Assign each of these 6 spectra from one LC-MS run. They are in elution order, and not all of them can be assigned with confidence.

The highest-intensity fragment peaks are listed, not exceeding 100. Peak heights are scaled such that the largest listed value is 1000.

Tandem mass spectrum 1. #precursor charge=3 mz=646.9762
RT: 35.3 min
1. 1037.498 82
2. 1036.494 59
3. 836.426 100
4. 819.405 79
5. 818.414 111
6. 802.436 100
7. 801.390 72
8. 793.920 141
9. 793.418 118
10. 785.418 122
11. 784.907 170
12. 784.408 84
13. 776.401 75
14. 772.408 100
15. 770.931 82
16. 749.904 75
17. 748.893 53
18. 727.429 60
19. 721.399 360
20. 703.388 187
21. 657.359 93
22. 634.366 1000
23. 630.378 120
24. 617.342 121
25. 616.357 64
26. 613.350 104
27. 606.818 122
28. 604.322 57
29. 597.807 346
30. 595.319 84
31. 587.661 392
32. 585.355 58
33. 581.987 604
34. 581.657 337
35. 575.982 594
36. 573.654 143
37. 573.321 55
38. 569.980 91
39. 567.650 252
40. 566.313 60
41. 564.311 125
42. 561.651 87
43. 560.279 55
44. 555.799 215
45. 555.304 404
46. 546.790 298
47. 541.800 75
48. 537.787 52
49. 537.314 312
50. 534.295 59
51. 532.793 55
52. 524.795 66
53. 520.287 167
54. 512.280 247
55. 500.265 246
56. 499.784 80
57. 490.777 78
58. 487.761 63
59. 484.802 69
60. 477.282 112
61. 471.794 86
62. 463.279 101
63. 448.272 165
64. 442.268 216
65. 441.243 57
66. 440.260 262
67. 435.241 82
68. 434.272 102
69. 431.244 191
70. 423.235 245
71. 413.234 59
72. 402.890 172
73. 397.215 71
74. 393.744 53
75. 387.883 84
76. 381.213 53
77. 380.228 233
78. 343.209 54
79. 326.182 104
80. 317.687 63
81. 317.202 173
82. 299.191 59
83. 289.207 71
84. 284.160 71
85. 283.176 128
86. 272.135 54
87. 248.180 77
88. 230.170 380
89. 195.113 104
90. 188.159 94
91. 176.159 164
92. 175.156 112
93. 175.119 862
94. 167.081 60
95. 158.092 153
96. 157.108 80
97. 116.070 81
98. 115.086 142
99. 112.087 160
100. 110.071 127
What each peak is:
  112.087 imm. R-NH3
  157.108 y1-H2O
  158.092 y1-NH3
  175.119 y1
  230.170 cleaved tag
  289.207 a1
  317.202 b1
  317.687 y6++
  326.182 y3-NH3
  343.209 y3
  413.234 b2-H2O
  423.235 y4-NH3
  431.244 b2
  440.260 y4
  463.279 b6-H3PO4++
  487.761 y9-H3PO4++
  500.265 b3-H3PO4
  520.287 y5-NH3
  537.314 y5
  613.350 b4-H3PO4
  617.342 y6-NH3
  634.366 y6
  703.388 y7-H3PO4
  818.414 y8-H3PO4
First choice: (+229.16)-SNS(+79.97)LRRDS(+79.97)PPPPAR (0.98)
Monoisotopic mass: 1937.9077 Da
Precursor error: -0.5 ppm
Protein: Serine/threonine-protein kinase PAK 4 (PAK4, O96013)
Protein's organism: Homo sapiens

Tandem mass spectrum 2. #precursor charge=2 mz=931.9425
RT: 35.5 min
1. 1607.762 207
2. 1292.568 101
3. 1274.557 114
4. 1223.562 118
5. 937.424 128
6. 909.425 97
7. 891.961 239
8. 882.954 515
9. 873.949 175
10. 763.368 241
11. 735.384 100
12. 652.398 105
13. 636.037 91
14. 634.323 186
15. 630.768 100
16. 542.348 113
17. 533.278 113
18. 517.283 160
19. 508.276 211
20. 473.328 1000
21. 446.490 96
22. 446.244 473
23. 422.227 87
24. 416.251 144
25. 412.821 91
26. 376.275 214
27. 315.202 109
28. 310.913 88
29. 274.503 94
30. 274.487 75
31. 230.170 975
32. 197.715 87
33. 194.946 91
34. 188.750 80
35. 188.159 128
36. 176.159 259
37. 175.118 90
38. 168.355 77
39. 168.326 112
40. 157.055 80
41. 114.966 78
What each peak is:
  230.170 cleaved tag
  376.275 y1
  446.244 b2
  473.328 y2
  533.278 b3
  542.348 y3-H3PO4
  634.323 b4
  763.368 b5
  882.954 p-H3PO4++
  909.425 y6-NH3
  937.424 b7
  1223.562 b10
  1292.568 b11-H3PO4
First choice: (+229.16)-TDSTESSGTQS(+79.97)PK(+229.16) (0.98)
Monoisotopic mass: 1861.8712 Da
Precursor error: -0.4 ppm
Protein: Adenomatous polyposis coli protein (APC, P25054)
Protein's organism: Homo sapiens

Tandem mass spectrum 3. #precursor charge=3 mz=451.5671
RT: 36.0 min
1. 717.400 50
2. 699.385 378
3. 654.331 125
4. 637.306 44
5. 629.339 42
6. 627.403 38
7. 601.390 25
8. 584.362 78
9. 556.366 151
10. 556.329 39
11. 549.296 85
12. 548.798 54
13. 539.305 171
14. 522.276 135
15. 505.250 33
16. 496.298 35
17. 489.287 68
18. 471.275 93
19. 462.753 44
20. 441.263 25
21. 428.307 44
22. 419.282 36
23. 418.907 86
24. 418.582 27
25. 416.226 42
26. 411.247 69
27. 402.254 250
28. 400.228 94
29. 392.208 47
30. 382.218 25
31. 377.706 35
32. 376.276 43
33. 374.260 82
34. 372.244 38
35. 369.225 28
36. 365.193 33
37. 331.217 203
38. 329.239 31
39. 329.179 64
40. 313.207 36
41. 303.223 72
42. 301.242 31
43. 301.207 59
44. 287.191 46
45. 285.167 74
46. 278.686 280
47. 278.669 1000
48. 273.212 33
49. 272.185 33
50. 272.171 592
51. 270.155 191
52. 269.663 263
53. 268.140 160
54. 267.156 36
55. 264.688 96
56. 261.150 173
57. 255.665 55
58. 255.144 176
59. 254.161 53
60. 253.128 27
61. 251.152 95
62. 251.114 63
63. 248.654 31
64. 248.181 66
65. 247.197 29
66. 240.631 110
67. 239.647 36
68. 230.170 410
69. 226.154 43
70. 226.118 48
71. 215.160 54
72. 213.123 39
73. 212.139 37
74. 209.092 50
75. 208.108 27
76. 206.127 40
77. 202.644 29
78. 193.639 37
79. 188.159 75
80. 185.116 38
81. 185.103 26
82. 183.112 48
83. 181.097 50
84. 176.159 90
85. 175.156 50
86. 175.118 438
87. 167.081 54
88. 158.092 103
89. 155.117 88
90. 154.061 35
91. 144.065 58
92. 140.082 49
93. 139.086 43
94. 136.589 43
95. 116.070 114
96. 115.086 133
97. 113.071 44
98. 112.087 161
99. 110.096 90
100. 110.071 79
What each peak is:
  112.087 imm. R-NH3
  136.589 y2++
  158.092 y1-NH3
  175.118 y1
  206.127 y3-NH3++
  230.170 cleaved tag
  254.161 y2-H2O
  255.144 y2-NH3
  270.155 y4-NH3++
  272.171 y2
  273.212 a1
  278.669 y4++
  301.207 b1
  382.218 internal QRP
  411.247 y3-NH3
  418.907 p-H3PO4+++
  539.305 y4-NH3
  556.329 y4
  699.385 b5-H3PO4
First choice: (+229.16)-ALESS(+79.97)QRPR (0.75); or (+229.16)-ALES(+79.97)SQRPR (0.15)
Localization is not certain.
Protein: Immunoglobulin mu Fc receptor (FCMR, O60667)
Protein's organism: Homo sapiens

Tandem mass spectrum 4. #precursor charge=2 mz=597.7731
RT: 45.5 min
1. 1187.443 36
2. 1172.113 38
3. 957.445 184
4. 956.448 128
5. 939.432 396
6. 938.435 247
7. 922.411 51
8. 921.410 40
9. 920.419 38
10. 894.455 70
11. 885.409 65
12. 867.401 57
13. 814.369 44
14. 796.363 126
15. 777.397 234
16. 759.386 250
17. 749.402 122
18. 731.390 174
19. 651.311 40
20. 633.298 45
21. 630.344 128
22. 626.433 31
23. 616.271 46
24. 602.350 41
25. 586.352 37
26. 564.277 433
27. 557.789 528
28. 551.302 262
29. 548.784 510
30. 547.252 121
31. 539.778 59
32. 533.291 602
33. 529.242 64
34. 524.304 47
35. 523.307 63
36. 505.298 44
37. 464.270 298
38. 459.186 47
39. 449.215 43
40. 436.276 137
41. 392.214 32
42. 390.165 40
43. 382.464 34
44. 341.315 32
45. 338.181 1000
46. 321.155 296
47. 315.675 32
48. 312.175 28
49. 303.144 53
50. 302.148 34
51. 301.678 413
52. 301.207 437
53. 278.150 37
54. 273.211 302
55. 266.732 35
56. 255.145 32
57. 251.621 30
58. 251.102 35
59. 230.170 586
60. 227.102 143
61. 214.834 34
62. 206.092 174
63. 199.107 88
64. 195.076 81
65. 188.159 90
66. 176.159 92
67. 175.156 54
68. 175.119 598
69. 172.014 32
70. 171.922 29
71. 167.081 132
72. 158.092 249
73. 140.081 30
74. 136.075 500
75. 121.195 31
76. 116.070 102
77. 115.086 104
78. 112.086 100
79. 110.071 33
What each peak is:
  112.086 imm. R-NH3
  136.075 imm. Y
  158.092 y1-NH3
  175.119 y1
  199.107 internal PE-CO
  227.102 internal PE
  230.170 cleaved tag
  273.211 a1
  301.207 b1
  321.155 y2-NH3
  338.181 y2
  390.165 internal PEY
  436.276 a2
  449.215 y3-H2O
  464.270 b2
  533.291 b3-H3PO4
  547.252 y4-NH3
  548.784 p-H3PO4++
  564.277 y4
  630.344 b4-H3PO4
  633.298 y5-H3PO4
  759.386 b5-H3PO4
  796.363 y6-H3PO4
First choice: (+229.16)-AYS(+79.97)PEYR (0.99)
Monoisotopic mass: 1193.5321 Da
Precursor error: -0.4 ppm
Protein: Tight junction protein 2 (TJP2, Q9UDY2)
Protein's organism: Homo sapiens

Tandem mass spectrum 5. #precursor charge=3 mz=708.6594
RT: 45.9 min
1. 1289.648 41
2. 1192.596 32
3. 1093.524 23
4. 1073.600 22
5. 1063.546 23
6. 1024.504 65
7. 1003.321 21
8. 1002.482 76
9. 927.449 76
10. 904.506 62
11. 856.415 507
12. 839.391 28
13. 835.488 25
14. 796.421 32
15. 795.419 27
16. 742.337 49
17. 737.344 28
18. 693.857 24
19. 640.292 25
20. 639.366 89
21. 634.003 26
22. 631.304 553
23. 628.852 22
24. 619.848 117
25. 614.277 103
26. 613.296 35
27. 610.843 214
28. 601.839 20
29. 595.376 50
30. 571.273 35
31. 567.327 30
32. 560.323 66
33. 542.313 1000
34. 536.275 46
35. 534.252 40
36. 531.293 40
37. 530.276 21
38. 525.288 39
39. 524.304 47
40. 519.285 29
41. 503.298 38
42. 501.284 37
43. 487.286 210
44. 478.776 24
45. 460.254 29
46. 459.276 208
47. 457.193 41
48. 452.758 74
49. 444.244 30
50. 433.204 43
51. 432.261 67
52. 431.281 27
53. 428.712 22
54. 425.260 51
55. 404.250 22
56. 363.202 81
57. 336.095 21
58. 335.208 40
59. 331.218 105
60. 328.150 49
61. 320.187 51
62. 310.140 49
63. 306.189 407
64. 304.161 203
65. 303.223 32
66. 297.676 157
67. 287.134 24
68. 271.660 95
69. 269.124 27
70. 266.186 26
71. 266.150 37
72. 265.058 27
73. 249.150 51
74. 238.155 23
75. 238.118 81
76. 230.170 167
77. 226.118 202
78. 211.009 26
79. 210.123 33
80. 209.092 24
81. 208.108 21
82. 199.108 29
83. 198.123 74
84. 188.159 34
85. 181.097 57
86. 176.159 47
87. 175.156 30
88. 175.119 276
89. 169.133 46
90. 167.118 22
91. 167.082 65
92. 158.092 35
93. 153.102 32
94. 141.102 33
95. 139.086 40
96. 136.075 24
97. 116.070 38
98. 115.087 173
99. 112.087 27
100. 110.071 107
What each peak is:
  112.087 imm. R-NH3
  158.092 y1-NH3
  175.119 y1
  181.097 internal PT-H2O
  198.123 internal PQ-CO
  199.108 internal PT
  226.118 internal PQ
  230.170 cleaved tag
  265.058 internal S(+79.97)P
  266.150 internal PAP
  287.134 y2-NH3
  303.223 a1
  304.161 y2
  310.140 internal PTE-H2O
  328.150 internal PTE
  331.218 b1
  336.095 internal S(+79.97)PA
  428.712 y7++
  431.281 a2
  433.204 y3
  457.193 internal PTEE
  459.276 b2
  534.252 y4
  542.313 b3-H3PO4
  613.296 y5-H2O
  614.277 y5-NH3
  631.304 y5
  639.366 b4-H3PO4
  640.292 b3
  693.857 y13-H3PO4++
  737.344 b4
  742.337 y6-NH3
  835.488 b6-H3PO4
  839.391 y7-NH3
  856.415 y7
  927.449 y8
  1002.482 b7-H3PO4
  1024.504 y9
  1093.524 y10-H3PO4
  1192.596 y11-H3PO4
  1289.648 y12-H3PO4
First choice: (+229.16)-TQT(+79.97)PPVS(+79.97)PAPQPTEER (0.99)
Monoisotopic mass: 2122.9540 Da
Precursor error: +1.1 ppm
Protein: Src substrate cortactin (CTTN, Q14247)
Protein's organism: Homo sapiens

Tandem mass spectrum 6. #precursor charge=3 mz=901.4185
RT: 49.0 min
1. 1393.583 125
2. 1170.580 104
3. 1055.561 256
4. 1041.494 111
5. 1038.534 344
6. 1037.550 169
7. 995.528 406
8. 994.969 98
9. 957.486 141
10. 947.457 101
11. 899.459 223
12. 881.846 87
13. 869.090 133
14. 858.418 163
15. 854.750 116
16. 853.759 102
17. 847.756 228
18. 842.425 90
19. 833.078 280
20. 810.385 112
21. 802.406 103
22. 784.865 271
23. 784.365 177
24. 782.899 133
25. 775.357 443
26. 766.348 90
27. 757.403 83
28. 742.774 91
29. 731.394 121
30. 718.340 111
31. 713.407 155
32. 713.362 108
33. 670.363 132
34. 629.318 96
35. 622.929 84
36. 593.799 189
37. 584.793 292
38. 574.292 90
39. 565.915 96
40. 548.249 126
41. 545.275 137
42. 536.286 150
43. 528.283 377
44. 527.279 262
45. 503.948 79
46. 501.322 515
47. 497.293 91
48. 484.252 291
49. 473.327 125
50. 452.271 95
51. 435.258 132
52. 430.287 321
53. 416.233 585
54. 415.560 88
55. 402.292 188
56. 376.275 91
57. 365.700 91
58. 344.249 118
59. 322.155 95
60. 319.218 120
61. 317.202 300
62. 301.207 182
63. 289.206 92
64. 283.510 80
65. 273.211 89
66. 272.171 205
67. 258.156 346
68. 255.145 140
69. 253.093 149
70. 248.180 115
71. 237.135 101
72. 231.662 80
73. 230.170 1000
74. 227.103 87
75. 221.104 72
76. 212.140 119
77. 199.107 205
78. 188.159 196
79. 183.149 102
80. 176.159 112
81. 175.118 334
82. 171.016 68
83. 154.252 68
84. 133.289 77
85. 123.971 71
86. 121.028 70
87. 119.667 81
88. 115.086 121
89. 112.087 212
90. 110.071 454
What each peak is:
  110.071 imm. H
  112.087 imm. R-NH3
  175.118 y1
  230.170 cleaved tag
  255.145 y2-NH3
  258.156 y4++
  272.171 y2
  289.206 a1
  317.202 b1
  365.700 y6++
  402.292 a2
  430.287 b2
  435.258 b6++
  473.327 a3
  497.293 y4-H2O
  501.322 b3
  527.279 b8-H3PO4++
  528.283 y9++
  584.793 b9-H3PO4++
  713.362 y6-NH3
  713.407 b5
  775.357 b12-H3PO4++
  994.969 b16-H3PO4++
  1037.550 y9-H2O
  1038.534 y9-NH3
  1055.561 y9
  1170.580 y10
First choice: (+229.16)-SLAPDRS(+79.97)DDEHDPLDNTSRPR (0.99)
Monoisotopic mass: 2701.2296 Da
Precursor error: +1.5 ppm
Protein: Unconventional myosin-XVIIIa (MYO18A, Q92614)
Protein's organism: Homo sapiens

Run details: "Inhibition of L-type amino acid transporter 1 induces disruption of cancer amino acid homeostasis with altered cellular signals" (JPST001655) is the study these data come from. The sample under study is from Homo sapiens. Conditions of this sample: material: biliary tract cancer cells; strain: KKU-100; time: 30 min; extract: Fe(III)-IMAC phosphopeptide enrichment. Proteins were cut into peptides with trypsin. Instrument of acquisition: Q Exactive.